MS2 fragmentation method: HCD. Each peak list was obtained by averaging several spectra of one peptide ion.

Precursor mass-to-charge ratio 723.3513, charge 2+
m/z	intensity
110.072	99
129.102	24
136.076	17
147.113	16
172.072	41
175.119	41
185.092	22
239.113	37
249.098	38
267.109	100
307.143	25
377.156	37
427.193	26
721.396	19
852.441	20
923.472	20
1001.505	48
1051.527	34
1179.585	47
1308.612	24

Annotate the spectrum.
  110.072 imm(H)
  136.076 imm(Y)
  175.119 y1
  239.113 a2
  249.098 b2-18
  267.109 b2
  377.156 b3-18
  721.396 y7
  852.441 y8
  923.472 y9
  1051.527 y11
  1179.585 y12
  1308.612 y13

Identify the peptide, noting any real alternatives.
HEQGAAMAAIGYAR (confident)

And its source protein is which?
Putative acetolactate synthase isozyme 2 large subunit (ilvG, P0DP89), residues 46 to 59.